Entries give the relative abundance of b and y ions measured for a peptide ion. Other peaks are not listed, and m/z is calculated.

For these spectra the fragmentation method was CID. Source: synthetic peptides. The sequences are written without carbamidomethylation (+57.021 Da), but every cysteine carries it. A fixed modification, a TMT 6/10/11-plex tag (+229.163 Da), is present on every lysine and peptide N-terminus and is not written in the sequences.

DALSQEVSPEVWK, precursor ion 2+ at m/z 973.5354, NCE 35
```text
345.197 20 [b1]
376.276 22 [y1]
416.234 26 [b2]
529.318 34 [b3]
562.355 49 [y2]
616.350 19 [b4]
661.423 34 [y3]
744.409 29 [b5]
790.466 7 [y4]
801.440 3 [y12++]
873.452 100 [b6]
887.519 98 [y5]
972.520 8 [b7]
974.551 20 [y6]
1059.552 67 [b8]
1073.619 46 [y7]
1156.605 2 [b9]
1202.662 26 [y8]
1285.647 23 [b10]
1330.720 12 [y9]
1384.716 25 [b11]
1417.752 35 [y10]
1530.837 9 [y11]
1570.795 10 [b12]
1601.874 13 [y12]
```

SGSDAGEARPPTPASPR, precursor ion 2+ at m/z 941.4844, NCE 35
```text
317.202 1 [b1]
359.204 1 [y3]
374.224 1 [b2]
411.727 1 [y8++]
461.256 3 [b3]
525.296 10 [y10++]
527.294 6 [y5]
576.283 65 [b4]
618.328 2 [y12++]
647.320 4 [b5]
653.847 100 [y13++]
704.341 4 [b6]
711.360 3 [y14++]
725.394 2 [y7]
754.876 1 [y15++]
762.386 5 [b14++]
783.387 4 [y16++]
805.902 12 [b15++]
822.447 66 [y8]
833.384 41 [b7]
854.429 14 [b16++]
904.421 7 [b8]
978.548 2 [y9]
1049.585 34 [y10]
1060.522 35 [b9]
1235.649 2 [y12]
1306.686 42 [y13]
1355.675 4 [b12]
1523.765 3 [b14]
1610.797 3 [b15]
1707.850 4 [b16]
```

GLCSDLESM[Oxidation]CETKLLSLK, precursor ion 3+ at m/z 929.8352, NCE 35
```text
376.276 50 [y1]
576.392 50 [y3]
630.936 100 [y7++]
762.365 100 [b5]
892.507 50 [y11++]
1004.492 50 [b7]
1013.570 100 [y13++]
1106.557 50 [b15++]
```

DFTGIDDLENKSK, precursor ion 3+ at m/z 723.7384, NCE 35
```text
345.197 14 [b1]
376.276 9 [y1]
410.786 5 [y3++]
463.308 13 [y2]
467.808 32 [y4++]
492.266 8 [b2]
532.329 8 [y5++]
588.871 100 [y6++]
593.313 9 [b3]
646.385 65 [y7++]
650.335 10 [b4]
703.898 12 [y8++]
760.440 5 [y9++]
763.419 8 [b5]
788.951 21 [y10++]
820.566 4 [y3]
839.475 21 [y11++]
853.954 20 [b11++]
878.446 40 [b6]
897.470 9 [b12++]
913.009 41 [y12++]
934.609 6 [y4]
993.473 60 [b7]
1063.651 3 [y5]
1106.557 3 [b8]
1176.735 3 [y6]
1235.599 9 [b9]
1291.762 2 [y7]
1349.642 2 [b10]
1406.789 2 [y8]
```

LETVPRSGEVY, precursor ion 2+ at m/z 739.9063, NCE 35
```text
281.150 1 [y2]
343.254 13 [b1]
355.677 1 [y6++]
463.287 11 [b6++]
472.297 25 [b2]
506.803 3 [b7++]
535.314 8 [b8++]
554.246 1 [y5]
568.783 1 [y10++]
573.345 20 [b3]
599.835 100 [b9++]
649.369 34 [b10++]
672.413 53 [b4]
710.347 3 [y6]
769.466 2 [b5]
807.400 30 [y7]
906.468 10 [y8]
1007.516 36 [y9]
1136.558 26 [y10]
1198.663 2 [b9]
```

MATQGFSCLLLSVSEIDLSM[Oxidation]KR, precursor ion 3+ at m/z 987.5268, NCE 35
```text
432.248 50 [b2]
440.268 100 [y5++]
661.354 100 [b4]
718.376 100 [b5]
865.444 100 [b6]
952.476 50 [b7]
1112.507 100 [b8]
1150.613 50 [y18++]
1225.591 100 [b9]
1265.166 100 [y20++]
1300.685 100 [y21++]
1323.714 50 [y9]
1338.675 100 [b10]
1393.731 100 [b21++]
1451.759 50 [b11]
```

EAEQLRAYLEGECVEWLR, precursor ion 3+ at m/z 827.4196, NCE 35
```text
288.203 2 [y2]
359.213 8 [b1]
430.250 5 [b2]
474.282 20 [y3]
478.772 10 [b6++]
496.237 2 [y7++]
514.290 3 [b7++]
524.748 2 [y8++]
559.292 15 [b3]
589.269 3 [y9++]
595.822 9 [b8++]
603.325 8 [y4]
645.811 2 [y10++]
652.364 8 [b9++]
687.351 17 [b4]
702.393 8 [y5]
716.885 32 [b10++]
727.343 4 [y11++]
745.396 11 [b11++]
762.861 9 [y12++]
800.435 26 [b5]
809.917 37 [b12++]
840.912 4 [y13++]
862.424 15 [y6]
889.933 30 [b13++]
897.454 7 [y14++]
939.467 24 [b14++]
956.536 2 [b6]
961.483 22 [y15++]
991.467 6 [y7]
1003.988 100 [b15++]
1026.004 3 [y16++]
1027.573 2 [b7]
1048.488 32 [y8]
1061.523 30 [y17++]
1097.028 11 [b16++]
1153.570 22 [b17++]
1177.531 13 [y9]
1190.637 3 [b8]
1290.615 7 [y10]
1303.721 2 [b9]
1432.763 2 [b10]
1453.678 5 [y11]
1524.715 5 [y12]
1618.827 1 [b12]
```

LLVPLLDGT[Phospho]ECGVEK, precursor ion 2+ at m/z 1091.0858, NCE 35
```text
343.254 23 [b1]
376.276 35 [y1]
456.338 48 [b2]
505.318 15 [y2]
555.407 92 [b3]
566.251 1 [y7++]
594.762 1 [y8++]
604.387 4 [y3]
652.460 8 [b4]
661.408 7 [y4]
708.818 11 [y10++]
765.544 21 [b5]
813.886 15 [y12++]
821.439 30 [y5]
863.420 19 [y13++]
878.628 22 [b6]
919.962 29 [y14++]
950.481 46 [y6]
993.655 100 [b7]
1050.676 43 [b8]
1131.495 4 [y7]
1188.517 43 [y8]
1231.690 3 [b9]
1303.544 15 [y9]
1360.733 2 [b10]
1416.628 4 [y10]
1520.763 2 [b11]
1529.712 35 [y11]
1577.785 1 [b12]
1626.765 50 [y12]
1676.853 8 [b13]
1725.833 9 [y13]
1805.896 11 [b14]
1838.917 12 [y14]
```

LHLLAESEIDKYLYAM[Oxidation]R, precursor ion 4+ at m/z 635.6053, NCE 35
```text
240.660 3 [b2++]
297.202 29 [b3++]
335.173 1 [y5++]
343.254 8 [b1]
353.744 42 [b4++]
389.263 38 [b5++]
393.191 6 [y3]
416.705 1 [y6++]
453.784 43 [b6++]
473.262 7 [y9+++]
480.313 49 [b2]
497.300 20 [b7++]
516.276 2 [y10+++]
545.287 2 [y11+++]
556.255 30 [y4]
561.821 35 [b8++]
570.006 99 [b11+++]
588.301 3 [y12+++]
593.397 37 [b3]
595.334 29 [y7++]
611.980 6 [y13+++]
618.363 28 [b9++]
624.361 18 [b12+++]
649.675 1 [y14+++]
652.847 34 [y8++]
662.055 16 [b13+++]
669.339 19 [y5]
675.877 11 [b10++]
687.369 4 [y15+++]
706.481 13 [b4]
709.389 55 [y9++]
716.410 6 [b14+++]
733.056 3 [y16+++]
740.089 2 [b15+++]
773.910 36 [y10++]
777.518 7 [b5]
789.101 5 [b16+++]
817.427 73 [y11++]
832.402 15 [y6]
854.506 5 [b11++]
881.948 51 [y12++]
906.561 4 [b6]
917.466 100 [y13++]
936.038 5 [b12++]
974.008 8 [y14++]
992.580 1 [b13++]
993.593 2 [b7]
1122.636 1 [b8]
```

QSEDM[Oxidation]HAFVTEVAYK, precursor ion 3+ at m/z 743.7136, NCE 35
```text
358.229 2 [b1]
376.276 39 [y1]
445.261 4 [b2]
487.216 22 [b6++]
519.805 2 [y7++]
522.734 31 [b7++]
539.339 67 [y2]
574.303 4 [b3]
593.339 6 [y8++]
596.269 55 [b8++]
610.376 69 [y3]
628.858 10 [y9++]
645.803 43 [b9++]
689.330 29 [b4]
696.327 24 [b10++]
697.388 12 [y10++]
709.445 57 [y4]
760.848 33 [b11++]
770.905 25 [y11++]
810.382 100 [b12++]
828.419 6 [y12++]
836.366 8 [b5]
838.487 20 [y5]
845.901 63 [b13++]
927.432 31 [b14++]
936.456 4 [y14++]
939.535 41 [y6]
973.425 4 [b6]
1038.603 29 [y7]
1044.462 8 [b7]
1185.672 18 [y8]
1256.709 6 [y9]
```